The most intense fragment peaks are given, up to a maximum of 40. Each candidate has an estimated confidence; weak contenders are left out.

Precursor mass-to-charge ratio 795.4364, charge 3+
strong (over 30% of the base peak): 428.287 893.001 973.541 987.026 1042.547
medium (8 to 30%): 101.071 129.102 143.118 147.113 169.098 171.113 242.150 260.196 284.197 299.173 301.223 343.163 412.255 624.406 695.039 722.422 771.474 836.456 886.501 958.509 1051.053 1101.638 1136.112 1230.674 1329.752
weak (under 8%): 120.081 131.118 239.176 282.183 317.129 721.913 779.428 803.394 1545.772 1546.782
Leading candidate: LGLQGMINDLVEKSDFPVPALK - very high
PTMs: none
Molecular formula: C108H178N26O32S
Monoisotopic mass: 2383.2821 Da
Precursor mass error: +2.2 ppm
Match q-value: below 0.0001
Protein match: Fused isobutyryl-CoA mutase (icmF, F0RHS9)
Protein's organism: Cellulophaga lytica
Order taken from the database: P17-V18, P19-A20
What each peak is: 101.071 = imm(Q) | 120.081 = imm(F) | 129.102 = y1-H2O | 143.118 = a2 | 147.113 = y1 | 169.098 = PA internal | 171.113 = b2 | 242.150 = LQ internal | 260.196 = y2 | 282.183 = PAL internal | 284.197 = b3 | 299.173 = GLQ internal | 317.129 = QGM internal | 343.163 = IND internal | 412.255 = b4 | 428.287 = y4 | 624.406 = y6 | 721.913 = y13^2+ | 771.474 = y7 | 779.428 = y14^2+ | 836.456 = y15^2+ | 886.501 = y8 | 893.001 = y16^2+ | 958.509 = y17^2+ | 973.541 = y9 | 987.026 = y18^2+ | 1042.547 = y19-NH3^2+ | 1051.053 = y19^2+ | 1101.638 = y10 | 1136.112 = y21^2+ | 1230.674 = y11 | 1329.752 = y12

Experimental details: Organisms in this study: Cellulophaga lytica and Pseudosulfitobacter pseudonitzschiae. For digestion, trypsin was used. Run on Orbitrap Exploris 480, fragmented with HCD.